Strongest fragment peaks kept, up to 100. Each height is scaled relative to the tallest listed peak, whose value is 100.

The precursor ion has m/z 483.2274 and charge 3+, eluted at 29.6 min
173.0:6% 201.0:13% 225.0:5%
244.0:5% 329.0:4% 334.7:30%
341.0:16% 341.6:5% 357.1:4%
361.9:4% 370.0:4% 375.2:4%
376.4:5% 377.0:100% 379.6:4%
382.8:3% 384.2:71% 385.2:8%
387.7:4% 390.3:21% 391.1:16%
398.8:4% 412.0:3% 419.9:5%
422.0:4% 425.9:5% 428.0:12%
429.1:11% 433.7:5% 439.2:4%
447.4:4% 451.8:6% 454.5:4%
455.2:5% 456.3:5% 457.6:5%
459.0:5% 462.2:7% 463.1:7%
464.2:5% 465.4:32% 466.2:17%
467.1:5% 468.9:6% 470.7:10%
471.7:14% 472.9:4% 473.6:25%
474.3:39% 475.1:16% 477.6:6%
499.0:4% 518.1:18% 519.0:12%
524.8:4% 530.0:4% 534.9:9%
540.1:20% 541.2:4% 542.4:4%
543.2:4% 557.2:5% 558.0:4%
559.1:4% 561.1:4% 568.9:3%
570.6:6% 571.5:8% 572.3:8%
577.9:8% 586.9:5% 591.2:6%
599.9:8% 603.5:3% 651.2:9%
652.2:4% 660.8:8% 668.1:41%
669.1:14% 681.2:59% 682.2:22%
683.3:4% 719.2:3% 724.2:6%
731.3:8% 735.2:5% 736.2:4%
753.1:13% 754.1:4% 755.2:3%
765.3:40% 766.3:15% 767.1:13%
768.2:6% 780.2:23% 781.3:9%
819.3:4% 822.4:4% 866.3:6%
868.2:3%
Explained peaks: y4 (518.1) | y5 (681.2) | y5^2 (341.0) | y6 (780.2) | y6^2 (391.1) | b5 (540.1) | b6 (668.1) | b6^2 (334.7) | b7^2 (384.2) | b8^2 (465.4) | b11^2 (651.2) | b5 M+1 (541.2) | b6 M+1 (669.1) | y5 M+1 (682.2) | y6 M+1 (781.3)
Putative peptide: HIDCAQVYQNEK [leaning] / HIDC[+57.0215]AAVYQNEK [doubtful]
Observed mass: 1446.660 Da

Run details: The digesting enzyme was trypsin. Fragmentation was done with CID. The fragment scans are low resolution (about ±0.5 m/z).